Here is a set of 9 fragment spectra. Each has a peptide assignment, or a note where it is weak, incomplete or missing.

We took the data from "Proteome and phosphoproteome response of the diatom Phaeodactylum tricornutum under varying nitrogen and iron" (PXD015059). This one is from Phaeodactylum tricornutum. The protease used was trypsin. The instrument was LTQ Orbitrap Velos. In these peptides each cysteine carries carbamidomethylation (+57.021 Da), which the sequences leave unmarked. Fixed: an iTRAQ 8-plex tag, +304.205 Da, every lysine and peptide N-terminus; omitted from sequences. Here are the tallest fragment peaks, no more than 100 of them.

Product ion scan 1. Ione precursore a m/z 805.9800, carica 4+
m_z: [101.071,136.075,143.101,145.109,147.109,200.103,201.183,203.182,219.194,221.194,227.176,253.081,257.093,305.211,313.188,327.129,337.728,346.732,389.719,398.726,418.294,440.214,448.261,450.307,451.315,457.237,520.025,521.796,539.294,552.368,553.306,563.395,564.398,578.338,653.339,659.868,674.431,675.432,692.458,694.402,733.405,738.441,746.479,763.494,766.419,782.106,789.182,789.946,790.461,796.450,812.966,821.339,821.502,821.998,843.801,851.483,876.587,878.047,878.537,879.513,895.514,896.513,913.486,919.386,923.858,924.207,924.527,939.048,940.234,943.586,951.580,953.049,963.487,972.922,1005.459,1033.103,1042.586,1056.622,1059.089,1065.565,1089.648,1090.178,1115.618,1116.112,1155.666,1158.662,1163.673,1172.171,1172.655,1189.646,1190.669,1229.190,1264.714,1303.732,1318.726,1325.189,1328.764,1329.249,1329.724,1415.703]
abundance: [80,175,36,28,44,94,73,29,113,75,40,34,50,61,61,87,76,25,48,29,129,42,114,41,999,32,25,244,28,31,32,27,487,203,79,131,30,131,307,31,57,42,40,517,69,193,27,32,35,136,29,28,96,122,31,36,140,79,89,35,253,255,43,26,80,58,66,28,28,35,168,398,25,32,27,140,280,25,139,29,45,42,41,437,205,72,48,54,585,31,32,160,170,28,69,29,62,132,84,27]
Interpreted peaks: 451.315 (y1); 564.398 (y2); 692.458 (y3); 346.732 (y3^2); 763.494 (y4); 876.587 (y5); 552.368 (y7^2); 821.502 (y12^2); 878.047 (y13^2); 951.580 (y14^2); 1033.103 (y15^2); 1089.648 (y16^2); 418.294 (b1); 796.450 (b5); 895.514 (b6); 1042.586 (b7); 1155.666 (b8); 1318.726 (b9); 896.513 (b13^2); 953.049 (b14^2); 1059.089 (b16^2); 1116.112 (b17^2); 1172.655 (b18^2); 1229.190 (b19^2); 1264.714 (b20^2); 1328.764 (b21^2); 675.432 (y3-17); 746.479 (y4-17); 200.103 (internal AQ); 227.176 (internal LL); 313.188 (internal LAQ); 327.129 (internal PDN); 440.214 (internal LPDN); 101.071 (imm(Q)); 136.075 (imm(Y)); 305.211 (tag ion); 821.998 (y12^2+i)
Interpretation: LYGSAVFLYFLGRLPDNLLAQIK via the M+1 peak - 99%

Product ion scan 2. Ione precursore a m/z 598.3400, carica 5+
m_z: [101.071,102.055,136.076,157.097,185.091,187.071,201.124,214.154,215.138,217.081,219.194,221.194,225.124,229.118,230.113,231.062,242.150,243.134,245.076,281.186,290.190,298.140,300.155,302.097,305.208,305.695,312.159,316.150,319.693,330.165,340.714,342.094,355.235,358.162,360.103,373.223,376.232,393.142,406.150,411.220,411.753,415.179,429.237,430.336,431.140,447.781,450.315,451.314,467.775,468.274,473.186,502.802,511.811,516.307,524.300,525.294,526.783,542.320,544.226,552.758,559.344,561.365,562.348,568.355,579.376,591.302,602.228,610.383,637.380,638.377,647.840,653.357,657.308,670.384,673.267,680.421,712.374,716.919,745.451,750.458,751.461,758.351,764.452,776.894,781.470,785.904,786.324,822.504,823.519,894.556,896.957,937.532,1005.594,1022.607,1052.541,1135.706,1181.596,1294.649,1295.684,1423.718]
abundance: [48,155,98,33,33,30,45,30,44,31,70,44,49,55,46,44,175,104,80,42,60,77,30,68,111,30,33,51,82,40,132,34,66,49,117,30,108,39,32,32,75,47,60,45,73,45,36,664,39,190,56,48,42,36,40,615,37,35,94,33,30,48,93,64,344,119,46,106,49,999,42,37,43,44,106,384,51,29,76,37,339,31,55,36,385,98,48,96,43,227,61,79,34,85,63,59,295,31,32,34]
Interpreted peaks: 451.314 (y1); 579.376 (y2); 290.190 (y2^2); 680.421 (y3); 340.714 (y3^2); 781.470 (y4); 894.556 (y5); 447.781 (y5^2); 1022.607 (y6); 511.811 (y6^2); 1135.706 (y7); 568.355 (y7^2); 468.274 (b1); 525.294 (b2); 638.377 (b3); 751.461 (b4); 822.504 (b5); 937.532 (b6); 1052.541 (b7); 1181.596 (b8); 1423.718 (b10); 561.365 (y2-18); 562.348 (y2-17); 764.452 (y4-17); 1005.594 (y6-17); 502.802 (y6-18^2); 559.344 (y7-18^2); 716.919 (y10-18^2); 610.383 (a3); 187.071 (internal AD); 201.124 (internal TV); 214.154 (internal LQ-28); 215.138 (internal LT); 217.081 (internal DT); 225.124 (internal EL-18); 229.118 (internal LD); 230.113 (internal TQ); 231.062 (internal DD); 242.150 (internal LQ); 243.134 (internal EL); 245.076 (internal DE); 298.140 (internal DTV-18); 300.155 (internal LAD); 302.097 (internal ADD); 316.150 (internal DTV); 330.165 (internal LDT); 342.094 (internal DDE-18); 355.235 (internal LQL); 358.162 (internal DEL); 360.103 (internal DDE); 415.179 (internal LADD); 431.140 (internal ADDE); 473.186 (internal DDEL); 101.071 (imm(Q)); 102.055 (imm(E)); 136.076 (imm(Y))
Interpretation: YGLLADDELELDTVLQLTTQK via the M+1 peak - 99%

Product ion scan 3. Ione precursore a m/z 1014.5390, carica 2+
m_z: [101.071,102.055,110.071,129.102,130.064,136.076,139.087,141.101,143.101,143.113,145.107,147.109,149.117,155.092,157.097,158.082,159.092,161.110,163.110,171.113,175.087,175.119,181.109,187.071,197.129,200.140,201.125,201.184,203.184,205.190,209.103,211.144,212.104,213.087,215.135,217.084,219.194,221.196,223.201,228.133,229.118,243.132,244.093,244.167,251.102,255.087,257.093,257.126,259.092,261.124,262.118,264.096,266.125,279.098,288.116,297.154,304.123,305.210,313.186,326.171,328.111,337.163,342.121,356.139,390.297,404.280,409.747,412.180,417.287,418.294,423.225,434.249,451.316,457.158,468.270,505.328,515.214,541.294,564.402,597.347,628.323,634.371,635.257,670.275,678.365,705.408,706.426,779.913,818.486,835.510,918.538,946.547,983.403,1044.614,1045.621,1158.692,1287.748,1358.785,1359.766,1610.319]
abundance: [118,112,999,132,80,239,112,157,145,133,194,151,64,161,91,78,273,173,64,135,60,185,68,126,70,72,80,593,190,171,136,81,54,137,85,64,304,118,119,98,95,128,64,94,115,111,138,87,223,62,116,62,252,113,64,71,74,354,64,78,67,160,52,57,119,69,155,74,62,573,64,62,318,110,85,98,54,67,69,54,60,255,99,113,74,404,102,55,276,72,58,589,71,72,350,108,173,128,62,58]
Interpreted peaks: 418.294 (b1); 505.328 (b2); 634.371 (b3); 705.408 (b4); 818.486 (b5); 946.547 (b6); 1045.621 (b7); 1158.692 (b8); 1287.748 (b9); 1358.785 (b10); 259.092 (y2-17); 515.214 (y5-17); 390.297 (a1); 257.126 (internal QAG); 288.116 (internal SEA); 313.186 (internal ALQ); 337.163 (internal AHQ); 101.071 (imm(Q)); 102.055 (imm(E)); 110.071 (imm(H)); 305.210 (tag ion)
Interpretation: ISEALQVLEAHQAGQE via the M+1 peak - 60% or ISEALQVLEAHQ(deam)AGQE - 20% or ISEALQVLEAHQAGQ(deam)E - 15%
A deamidated peptide is hard to tell from a heavier isotope of the unmodified one.

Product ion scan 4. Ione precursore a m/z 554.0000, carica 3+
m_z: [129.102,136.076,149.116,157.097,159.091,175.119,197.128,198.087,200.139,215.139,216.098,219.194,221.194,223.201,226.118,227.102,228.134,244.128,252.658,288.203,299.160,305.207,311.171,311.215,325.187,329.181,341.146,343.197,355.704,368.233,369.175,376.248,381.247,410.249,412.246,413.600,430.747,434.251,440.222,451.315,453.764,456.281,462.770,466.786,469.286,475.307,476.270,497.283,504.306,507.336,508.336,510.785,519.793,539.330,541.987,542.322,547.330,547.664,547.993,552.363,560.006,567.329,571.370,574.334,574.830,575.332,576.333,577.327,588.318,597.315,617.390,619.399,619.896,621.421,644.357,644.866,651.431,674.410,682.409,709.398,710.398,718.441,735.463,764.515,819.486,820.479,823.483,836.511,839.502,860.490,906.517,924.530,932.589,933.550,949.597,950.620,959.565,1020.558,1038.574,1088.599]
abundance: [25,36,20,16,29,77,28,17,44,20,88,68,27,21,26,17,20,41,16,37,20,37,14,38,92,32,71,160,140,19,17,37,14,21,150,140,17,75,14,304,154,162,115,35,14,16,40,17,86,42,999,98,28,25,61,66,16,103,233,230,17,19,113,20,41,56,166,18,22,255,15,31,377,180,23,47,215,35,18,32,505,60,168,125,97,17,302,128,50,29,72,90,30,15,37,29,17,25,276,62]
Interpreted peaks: 451.315 (y1); 508.336 (y2); 621.421 (y3); 311.215 (y3^2); 735.463 (y4); 368.233 (y4^2); 836.511 (y5); 949.597 (y6); 475.307 (y6^2); 434.251 (b1); 597.315 (b2); 710.398 (b3); 823.483 (b4); 924.530 (b5); 1038.574 (b6); 718.441 (y4-17); 819.486 (y5-17); 410.249 (y5-17^2); 466.786 (y6-17^2); 906.517 (b5-18); 1020.558 (b6-18); 682.409 (a3); 547.664 (parent-18^3); 547.993 (parent-17^3); 197.128 (internal LT-18); 198.087 (internal TN-18); 200.139 (internal NL-28); 215.139 (internal LT); 216.098 (internal TN); 228.134 (internal NL); 311.171 (internal LTN-18); 329.181 (internal LTN); 136.076 (imm(Y))
Interpretation: EYILTNLGK via the M+1 peak - 99%

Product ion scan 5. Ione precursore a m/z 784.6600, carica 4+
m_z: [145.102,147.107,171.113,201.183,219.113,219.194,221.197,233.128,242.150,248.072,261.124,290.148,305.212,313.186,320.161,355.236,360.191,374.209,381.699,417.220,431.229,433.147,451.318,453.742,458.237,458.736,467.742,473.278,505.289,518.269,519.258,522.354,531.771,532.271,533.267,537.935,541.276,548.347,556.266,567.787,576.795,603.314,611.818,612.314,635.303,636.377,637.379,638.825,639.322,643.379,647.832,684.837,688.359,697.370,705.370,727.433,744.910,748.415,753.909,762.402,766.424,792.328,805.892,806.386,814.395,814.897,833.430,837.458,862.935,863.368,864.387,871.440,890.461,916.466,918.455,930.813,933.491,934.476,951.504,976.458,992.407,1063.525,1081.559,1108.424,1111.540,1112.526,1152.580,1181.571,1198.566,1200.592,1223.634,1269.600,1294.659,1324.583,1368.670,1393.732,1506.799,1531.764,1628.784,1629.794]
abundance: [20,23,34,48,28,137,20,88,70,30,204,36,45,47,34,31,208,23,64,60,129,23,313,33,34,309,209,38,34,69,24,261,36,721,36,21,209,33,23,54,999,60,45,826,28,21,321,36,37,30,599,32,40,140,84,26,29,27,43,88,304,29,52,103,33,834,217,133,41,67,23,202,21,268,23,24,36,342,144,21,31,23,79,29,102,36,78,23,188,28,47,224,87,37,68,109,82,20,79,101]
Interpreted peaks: 451.318 (y1); 522.354 (y2); 637.379 (y3); 766.424 (y4); 837.458 (y5); 951.504 (y6); 1111.540 (y7); 556.266 (y7^2); 1198.566 (y8); 1269.600 (y9); 635.303 (y9^2); 1368.670 (y10); 684.837 (y10^2); 1628.784 (y12); 814.897 (y12^2); 871.440 (y13^2); 505.289 (b2); 705.370 (b4); 762.402 (b5); 833.430 (b6); 934.476 (b7); 1081.559 (b8); 1152.580 (b9); 1223.634 (b10); 1294.659 (b11); 1393.732 (b12); 1506.799 (b13); 748.415 (y4-18); 933.491 (y6-18); 467.742 (y6-17^2); 805.892 (y12-18^2); 806.386 (y12-17^2); 862.935 (y13-17^2); 916.466 (b7-18); 1063.525 (b8-18); 171.113 (internal AV); 219.113 (internal FA); 233.128 (internal PY-28); 242.150 (internal AAV); 261.124 (internal PY); 290.148 (internal FAA); 313.186 (internal AAAV); 320.161 (internal ATF); 355.236 (internal AAVL); 360.191 (internal PYV); 374.209 (internal LPY); 431.229 (internal PYVA); 433.147 (internal ASCN); 473.278 (internal VLPY); 305.212 (tag ion); 1629.794 (y12+i)
Interpretation: AEAEGATFAAAVLPYVASCNAEDAK via the M+1 peak - 99%

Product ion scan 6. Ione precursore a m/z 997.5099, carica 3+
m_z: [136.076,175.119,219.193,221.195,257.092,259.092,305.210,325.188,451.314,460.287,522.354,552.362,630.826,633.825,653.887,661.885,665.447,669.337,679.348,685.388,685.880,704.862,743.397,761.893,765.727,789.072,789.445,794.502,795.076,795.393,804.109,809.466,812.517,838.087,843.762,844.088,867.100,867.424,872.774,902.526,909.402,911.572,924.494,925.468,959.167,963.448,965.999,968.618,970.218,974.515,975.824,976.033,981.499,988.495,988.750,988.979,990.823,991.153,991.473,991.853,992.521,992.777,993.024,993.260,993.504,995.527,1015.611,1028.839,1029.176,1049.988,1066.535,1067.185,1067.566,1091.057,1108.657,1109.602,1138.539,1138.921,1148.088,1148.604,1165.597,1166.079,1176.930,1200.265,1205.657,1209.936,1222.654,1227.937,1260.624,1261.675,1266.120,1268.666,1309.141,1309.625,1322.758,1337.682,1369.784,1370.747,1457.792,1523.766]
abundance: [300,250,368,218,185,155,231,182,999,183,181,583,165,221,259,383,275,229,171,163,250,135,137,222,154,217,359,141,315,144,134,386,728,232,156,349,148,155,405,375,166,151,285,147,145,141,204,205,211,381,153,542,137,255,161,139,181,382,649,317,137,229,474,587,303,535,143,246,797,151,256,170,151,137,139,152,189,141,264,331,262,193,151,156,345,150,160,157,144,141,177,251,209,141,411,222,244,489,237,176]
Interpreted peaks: 451.314 (y1); 552.362 (y2); 809.466 (y5); 924.494 (y6); 1222.654 (y9); 995.527 (b6); 1337.682 (b10); 1523.766 (b12); 988.495 (y17-17^2); 1148.088 (y20-17^2); 990.823 (parent-17^3); 305.210 (tag ion); 991.153 (parent-17^3+i)
Interpretation: ELETAFAEAAADELNIADGEATK via the M+3 peak - 70% or ELETAFAEAAADELN(deam)IADGEATK via the M+2 peak - 10%
A deamidated peptide is hard to tell from a heavier isotope of the unmodified one.

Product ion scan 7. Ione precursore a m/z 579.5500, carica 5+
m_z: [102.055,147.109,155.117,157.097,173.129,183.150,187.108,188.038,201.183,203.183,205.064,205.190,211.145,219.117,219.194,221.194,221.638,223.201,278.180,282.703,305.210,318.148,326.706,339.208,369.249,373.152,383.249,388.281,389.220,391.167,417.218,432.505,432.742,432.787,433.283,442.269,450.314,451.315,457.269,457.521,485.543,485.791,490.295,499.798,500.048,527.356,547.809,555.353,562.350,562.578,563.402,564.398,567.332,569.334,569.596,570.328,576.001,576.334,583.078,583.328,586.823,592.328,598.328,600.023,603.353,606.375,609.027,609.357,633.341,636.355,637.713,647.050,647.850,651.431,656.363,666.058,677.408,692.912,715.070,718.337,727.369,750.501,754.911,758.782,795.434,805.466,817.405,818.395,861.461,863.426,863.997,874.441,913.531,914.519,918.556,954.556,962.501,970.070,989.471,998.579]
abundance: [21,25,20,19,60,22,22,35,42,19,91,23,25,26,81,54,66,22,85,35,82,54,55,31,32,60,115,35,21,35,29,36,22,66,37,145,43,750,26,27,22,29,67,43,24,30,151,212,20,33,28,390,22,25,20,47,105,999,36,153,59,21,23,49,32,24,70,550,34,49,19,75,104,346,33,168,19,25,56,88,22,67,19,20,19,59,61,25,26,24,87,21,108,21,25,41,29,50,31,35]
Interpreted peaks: 451.315 (y1); 564.398 (y2); 282.703 (y2^2); 651.431 (y3); 750.501 (y4); 954.556 (y6); 442.269 (b1); 221.638 (b1^2); 555.353 (b2); 278.180 (b2^2); 326.706 (b3^2); 383.249 (b4^2); 432.787 (b5^2); 490.295 (b6^2); 547.809 (b7^2); 583.328 (b8^2); 647.850 (b9^2); 863.997 (b10^2); 576.334 (b10^3); 913.531 (b11^2); 609.357 (b11^3); 970.070 (b12^2); 647.050 (b12^3); 998.579 (b13^2); 666.058 (b13^3); 715.070 (b14^3); 527.356 (a2); 183.150 (internal LP-28); 187.108 (internal VS); 205.064 (internal GM(ox)); 211.145 (internal LP); 318.148 (internal IGM(ox)); 417.218 (internal VIGM(ox)); 562.350 (internal EK); 102.055 (imm(E)); 305.210 (tag ion)
Interpretation: HLPIVDDAEKVIGM(ox)VSIK via the M+1 peak - 99%

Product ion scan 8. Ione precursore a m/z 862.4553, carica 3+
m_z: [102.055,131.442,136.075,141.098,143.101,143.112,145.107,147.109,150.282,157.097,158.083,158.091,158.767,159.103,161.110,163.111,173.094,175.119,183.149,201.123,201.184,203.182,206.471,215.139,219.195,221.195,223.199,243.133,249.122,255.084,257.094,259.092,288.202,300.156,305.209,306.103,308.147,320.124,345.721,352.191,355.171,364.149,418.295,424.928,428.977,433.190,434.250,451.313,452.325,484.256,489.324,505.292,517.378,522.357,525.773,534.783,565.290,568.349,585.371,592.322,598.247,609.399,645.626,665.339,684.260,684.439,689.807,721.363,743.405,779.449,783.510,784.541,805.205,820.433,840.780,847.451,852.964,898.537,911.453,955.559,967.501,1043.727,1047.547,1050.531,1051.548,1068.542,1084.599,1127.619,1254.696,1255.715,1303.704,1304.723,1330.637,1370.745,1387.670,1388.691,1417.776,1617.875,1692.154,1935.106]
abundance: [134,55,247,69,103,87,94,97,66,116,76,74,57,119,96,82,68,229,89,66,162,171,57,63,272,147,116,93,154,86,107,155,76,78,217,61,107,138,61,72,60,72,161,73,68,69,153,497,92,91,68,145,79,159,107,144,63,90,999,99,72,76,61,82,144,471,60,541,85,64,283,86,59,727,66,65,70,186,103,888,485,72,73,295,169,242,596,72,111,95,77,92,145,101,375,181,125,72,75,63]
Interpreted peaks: 175.119 (y1); 288.202 (y2); 585.371 (y5); 684.439 (y6); 783.510 (y7); 898.537 (y8); 955.559 (y9); 1084.599 (y10); 1254.696 (y12); 1617.875 (y15); 434.250 (b1); 505.292 (b2); 592.322 (b3); 721.363 (b4); 820.433 (b5); 967.501 (b6); 1068.542 (b7); 1330.637 (b9); 1387.670 (b10); 158.091 (y1-17); 568.349 (y5-17); 1050.531 (b7-18); 201.123 (internal SL); 215.139 (internal LE-28); 243.133 (internal LE); 249.122 (internal FT); 300.156 (internal GLE); 320.124 (internal FDG); 364.149 (internal TFD); 102.055 (imm(E))
Interpretation: EASQ(deam)VFTFDGLEGDVVPSLLR via the M+1 peak - 90%

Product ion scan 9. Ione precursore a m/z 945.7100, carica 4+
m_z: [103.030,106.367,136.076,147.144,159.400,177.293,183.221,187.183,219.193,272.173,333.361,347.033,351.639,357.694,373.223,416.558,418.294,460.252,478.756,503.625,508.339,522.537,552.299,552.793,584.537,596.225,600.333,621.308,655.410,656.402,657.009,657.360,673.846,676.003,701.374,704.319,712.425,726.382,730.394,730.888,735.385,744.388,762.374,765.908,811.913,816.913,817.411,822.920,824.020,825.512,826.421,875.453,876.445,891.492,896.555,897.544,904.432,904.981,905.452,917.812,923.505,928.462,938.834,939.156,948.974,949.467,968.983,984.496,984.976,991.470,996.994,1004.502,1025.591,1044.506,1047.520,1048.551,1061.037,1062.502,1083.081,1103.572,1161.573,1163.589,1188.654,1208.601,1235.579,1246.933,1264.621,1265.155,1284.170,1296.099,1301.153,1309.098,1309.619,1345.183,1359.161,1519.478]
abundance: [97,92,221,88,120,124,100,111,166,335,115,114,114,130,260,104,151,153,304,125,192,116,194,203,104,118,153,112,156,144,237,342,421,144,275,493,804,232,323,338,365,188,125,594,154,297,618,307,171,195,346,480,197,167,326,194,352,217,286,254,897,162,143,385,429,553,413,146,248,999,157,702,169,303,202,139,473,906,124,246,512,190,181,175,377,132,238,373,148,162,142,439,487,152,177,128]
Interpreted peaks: 272.173 (y2); 373.223 (y3); 460.252 (y4); 704.319 (y6); 817.411 (y7); 904.432 (y8); 991.470 (y9); 1062.502 (y10); 1161.573 (y11); 357.694 (b4^2); 478.756 (b6^2); 1103.572 (b7); 552.299 (b7^2); 657.360 (b9^2); 744.388 (b11^2); 875.453 (b13^2); 948.974 (b14^2); 984.496 (b15^2); 1235.579 (b21^2); 1309.098 (b22^2); 1044.506 (y10-18); 735.385 (b11-18^2); 816.913 (b12-18^2); 1004.502 (b16-17^2); 1047.520 (b17-18^2); 136.076 (imm(Y))
Interpretation: NTGHLEFPLSSYVM(ox)AGSADN(deam)GFVASSIDESTPR via the M+2 peak - 75% or NTGHLEFPLSSYVM(ox)AGSADNGFVASSIDESTPR via the M+3 peak - 15%
A deamidated peptide is hard to tell from a heavier isotope of the unmodified one.